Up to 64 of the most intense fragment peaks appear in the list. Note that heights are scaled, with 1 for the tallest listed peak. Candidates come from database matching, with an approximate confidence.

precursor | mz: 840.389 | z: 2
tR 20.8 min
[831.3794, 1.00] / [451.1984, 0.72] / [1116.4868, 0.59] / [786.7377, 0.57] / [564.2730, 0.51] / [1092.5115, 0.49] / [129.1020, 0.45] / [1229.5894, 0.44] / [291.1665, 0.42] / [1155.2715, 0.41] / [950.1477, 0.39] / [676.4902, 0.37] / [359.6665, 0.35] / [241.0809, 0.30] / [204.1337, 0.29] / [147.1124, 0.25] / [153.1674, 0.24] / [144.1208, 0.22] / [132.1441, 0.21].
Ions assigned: {"147.1124": "y1 +K", "204.1337": "y2 +G", "291.1665": "y3 +S", "451.1984": "y4 +C(cam)", "564.2730": "y5 +L", "1092.5115": "y9", "1116.4868": "b9", "1229.5894": "b10 +L", "129.1020": "y1-H2O", "241.0809": "b2-H2O", "831.3794": "precursor-H2O 2+"}
Proposed peptide: EESEIGRWELC(cam)SGK
ID confidence: high
Modifications: carbamidomethylation on C11 | Cleavages seen: 6 of 13 | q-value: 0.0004 | Observed mass: 1678.763 Da

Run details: The study sought Arabidopsis apoplastic proteases that cleave bacterial flagellin at the C-terminus of the flg22 epitope. Proteins secreted into submerged culture medium were separated by native two-dimensional electrophoresis, active gel pieces were found with a fluorescence-quenching substrate and identified by in-gel digestion proteomics. Flagellin digests made with medium from wild-type and subtilase mutant plants were compared, and the leaf apoplast proteome was compared with the submerged culture medium proteome. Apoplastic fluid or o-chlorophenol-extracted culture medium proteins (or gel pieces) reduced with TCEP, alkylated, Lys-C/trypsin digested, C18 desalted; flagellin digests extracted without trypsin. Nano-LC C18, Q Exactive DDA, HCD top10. Sample details: organism: Arabidopsis thaliana; strain: Columbia; material: native 2D gel piece of submerged culture medium; genotype: wild type; medium: B5 liquid medium with 1% sucrose; extract: in-gel Lys-C/trypsin digest. Proteolysis: trypsin. Fragment spectra were generated by HCD and measured on Q Exactive.